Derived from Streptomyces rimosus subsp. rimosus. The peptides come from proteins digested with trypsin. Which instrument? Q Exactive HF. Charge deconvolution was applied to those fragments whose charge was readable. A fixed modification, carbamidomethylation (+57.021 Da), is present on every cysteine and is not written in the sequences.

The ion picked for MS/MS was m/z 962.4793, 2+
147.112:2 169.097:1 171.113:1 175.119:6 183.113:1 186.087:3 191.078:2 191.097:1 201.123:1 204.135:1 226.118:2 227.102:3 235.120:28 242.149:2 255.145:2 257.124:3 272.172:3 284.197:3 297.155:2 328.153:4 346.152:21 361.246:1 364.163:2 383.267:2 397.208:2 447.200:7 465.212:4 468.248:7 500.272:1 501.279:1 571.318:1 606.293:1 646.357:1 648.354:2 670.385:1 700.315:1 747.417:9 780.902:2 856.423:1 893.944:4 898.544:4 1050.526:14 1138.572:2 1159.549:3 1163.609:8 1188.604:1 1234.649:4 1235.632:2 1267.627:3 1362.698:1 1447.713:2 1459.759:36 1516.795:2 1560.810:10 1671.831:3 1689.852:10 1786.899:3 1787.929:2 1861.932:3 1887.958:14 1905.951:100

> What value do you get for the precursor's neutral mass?
It is 1922.944 Da, since (m/z − 1.00728) × 2 gives that value.

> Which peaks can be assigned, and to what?
| m/z | ion |
|---|---|
| 175.119 | y1 +R |
| 272.172 | y2 +P |
| 501.279 | y5 +GTA |
| 648.354 | y6 +F |
| 747.417 | y7 +V |
| 1050.526 | y10 +STD |
| 1163.609 | y11 +I |
| 1234.649 | y12 +A |
| 1362.698 | y13 +Q |
| 1459.759 | y14 +P |
| 1560.810 | y15 +T |
| 780.902 | y15(2+) |
| 1689.852 | y16 +E |
| 1786.899 | y17 +P |
| 235.120 | b2 +HP |
| 364.163 | b3 +E |
| 465.212 | b4 +T |
| 255.145 | y2-17 |
| 1671.831 | y16-18 |
| 346.152 | b3-18 |
| 447.200 | b4-18 |
| 1159.549 | b11-18 |
| 169.097 | AP internal |
| 183.113 | IS-18 internal |
| 201.123 | IS internal |
| 226.118 | PQ internal |
| 227.102 | PE internal |
| 297.155 | PQA internal |
| 328.153 | PET internal |

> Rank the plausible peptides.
{"HPETPQAISTDVFGTAPR": "near certain"}